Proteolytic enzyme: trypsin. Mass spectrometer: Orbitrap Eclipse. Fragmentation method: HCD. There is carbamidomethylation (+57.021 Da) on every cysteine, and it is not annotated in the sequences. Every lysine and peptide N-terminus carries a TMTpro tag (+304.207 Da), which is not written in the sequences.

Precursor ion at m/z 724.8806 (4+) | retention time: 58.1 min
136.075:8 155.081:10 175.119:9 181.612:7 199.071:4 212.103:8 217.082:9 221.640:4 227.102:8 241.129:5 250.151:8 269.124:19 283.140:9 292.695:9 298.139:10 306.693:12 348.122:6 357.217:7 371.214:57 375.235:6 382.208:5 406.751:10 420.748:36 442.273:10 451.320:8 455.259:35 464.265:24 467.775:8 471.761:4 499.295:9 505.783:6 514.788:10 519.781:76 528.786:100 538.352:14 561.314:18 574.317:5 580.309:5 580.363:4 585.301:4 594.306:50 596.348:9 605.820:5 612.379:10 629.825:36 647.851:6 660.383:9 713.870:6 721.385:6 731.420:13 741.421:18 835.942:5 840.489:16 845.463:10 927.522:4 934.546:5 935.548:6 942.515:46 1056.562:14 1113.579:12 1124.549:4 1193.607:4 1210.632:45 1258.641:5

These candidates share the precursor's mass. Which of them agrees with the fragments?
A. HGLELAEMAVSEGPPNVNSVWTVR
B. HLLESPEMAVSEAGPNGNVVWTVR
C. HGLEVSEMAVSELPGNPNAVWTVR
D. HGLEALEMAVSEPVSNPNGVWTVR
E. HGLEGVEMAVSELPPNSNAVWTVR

The answer is HGLEVSEMAVSELPGNPNAVWTVR, option C.

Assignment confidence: firm, 98%
Fragment matches: [(155.081, "int. PG"), (175.119, "y1"), (199.071, "int. SE-H2O"), (212.103, "int. NP"), (217.082, "int. SE"), (221.640, "b1 2+"), (250.151, "b2 2+"), (269.124, "int. PGN"), (283.140, "int. PNA"), (306.693, "b3 2+"), (348.122, "int. SEM"), (371.214, "b4 2+"), (375.235, "y3"), (382.208, "int. LPGN"), (420.748, "b5 2+"), (442.273, "b1"), (455.259, "b6-H2O 2+"), (464.265, "b6 2+"), (471.761, "y8 2+"), (499.295, "b2"), (519.781, "b7-H2O 2+"), (528.786, "b7 2+"), (561.314, "y4"), (585.301, "b8-H2O 2+"), (594.306, "b8 2+"), (605.820, "y11 2+"), (612.379, "b3"), (629.825, "b9 2+"), (660.383, "y5"), (713.870, "b11-H2O 2+"), (731.420, "y6"), (741.421, "b4"), (840.489, "b5"), (845.463, "y7"), (927.522, "b6"), (942.515, "y8"), (1056.562, "b7"), (1113.579, "y10"), (1193.607, "y11-NH3"), (1210.632, "y11"), (1258.641, "b9")]